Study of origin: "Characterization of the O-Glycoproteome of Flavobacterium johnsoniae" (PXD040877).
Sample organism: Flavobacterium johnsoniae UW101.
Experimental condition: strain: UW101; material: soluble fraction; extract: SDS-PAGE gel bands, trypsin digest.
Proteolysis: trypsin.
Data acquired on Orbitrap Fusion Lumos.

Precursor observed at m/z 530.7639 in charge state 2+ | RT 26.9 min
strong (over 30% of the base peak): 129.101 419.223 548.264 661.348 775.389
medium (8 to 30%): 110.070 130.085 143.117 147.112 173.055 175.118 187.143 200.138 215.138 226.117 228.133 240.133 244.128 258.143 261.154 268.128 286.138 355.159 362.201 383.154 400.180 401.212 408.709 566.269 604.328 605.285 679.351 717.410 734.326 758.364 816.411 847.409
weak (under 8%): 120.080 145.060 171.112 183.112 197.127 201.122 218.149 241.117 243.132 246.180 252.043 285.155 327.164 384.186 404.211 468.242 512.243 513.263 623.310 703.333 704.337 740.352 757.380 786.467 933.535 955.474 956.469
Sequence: DGLNLQ(+0.98)GTNK (confidence 99%)
Calculated mass: 1059.5197 Da
Mass error: -6.0 ppm
Bond coverage: 8 of 9
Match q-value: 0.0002
Protein match: Lipid/polyisoprenoid-binding YceI-like domain-containing protein (Fjoh_1780, A5FJ04)
Residues: 149-158
Fragment ions:
147.112  y1+
261.154  y2+
362.201  y3+
419.223  y4+
548.264  y5+
661.348  y6+
775.389  y7+
173.055  b2+
286.138  b3+
400.180  b4+
513.263  b5+
129.101  y1-H2O+
130.085  y1-NH3+
244.128  y2-NH3+
401.212  y4-H2O+
757.380  y7-H2O+
758.364  y7-NH3+
268.128  b3-H2O+
383.154  b4-NH3+
145.060  a2+
258.143  a3+
143.117  internal GL-CO
171.112  internal GL
200.138  internal LN-CO
215.138  internal LQ(+0.98)-CO
228.133  internal LN
243.132  internal LQ(+0.98)
285.155  internal GLN